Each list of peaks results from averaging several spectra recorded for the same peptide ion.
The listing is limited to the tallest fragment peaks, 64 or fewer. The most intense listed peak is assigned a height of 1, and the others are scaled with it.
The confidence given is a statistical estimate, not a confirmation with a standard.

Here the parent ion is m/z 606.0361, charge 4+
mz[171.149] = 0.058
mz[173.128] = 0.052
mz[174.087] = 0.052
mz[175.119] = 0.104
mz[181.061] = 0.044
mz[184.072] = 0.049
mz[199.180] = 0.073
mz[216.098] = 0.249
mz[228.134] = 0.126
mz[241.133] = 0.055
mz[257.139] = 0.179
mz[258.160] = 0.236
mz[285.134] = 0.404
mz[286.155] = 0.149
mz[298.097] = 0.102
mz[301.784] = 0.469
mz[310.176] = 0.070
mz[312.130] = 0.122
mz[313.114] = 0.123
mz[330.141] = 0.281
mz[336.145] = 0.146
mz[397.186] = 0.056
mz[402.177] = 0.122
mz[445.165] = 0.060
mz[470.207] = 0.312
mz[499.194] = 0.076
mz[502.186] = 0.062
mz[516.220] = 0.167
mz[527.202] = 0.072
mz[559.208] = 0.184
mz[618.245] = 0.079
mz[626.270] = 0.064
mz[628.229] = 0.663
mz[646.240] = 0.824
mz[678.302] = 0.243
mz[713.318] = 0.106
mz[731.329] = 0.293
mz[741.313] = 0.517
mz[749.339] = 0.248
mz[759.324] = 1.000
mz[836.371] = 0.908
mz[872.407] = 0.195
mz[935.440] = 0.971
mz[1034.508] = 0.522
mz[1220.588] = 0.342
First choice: HFC[+57.0215]GGSLINSQWVVSAAHC[+57.0215]YK [99%]
PTMs: carbamidomethylation on C3 and carbamidomethylation on C19
Formula: C107H157N31O30S2
Bonds covered: 15 of 20
Peak labels: y2 +YK at 310.18, y3 +C[+57.0215] at 470.21, y5 +AH at 678.30, y6 +A at 749.34, y7 +S at 836.37, y8 +V at 935.44, y9 +V at 1034.51, y10 +W at 1220.59, b2 +HF at 285.13, b3 +C[+57.0215] at 445.17, b4 +G at 502.19, b5 +G at 559.21, b6 +S at 646.24, b7 +L at 759.32, b8 +I at 872.41, b6-H2O at 628.23, b7-H2O at 741.31, a2 at 257.14, a6 at 618.25, a7 at 731.33, int(SQ) at 216.10, int(IN) at 228.13, int(WV-CO) at 258.16, int(WV) at 286.16, int(HC[+57.0215]) at 298.10, int(NSQ-H2O) at 312.13, int(NSQ) at 330.14, int(SQW) at 402.18, int(NSQW) at 516.22

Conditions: Taxonomy: Escherichia coli. Fragment ions were generated by HCD.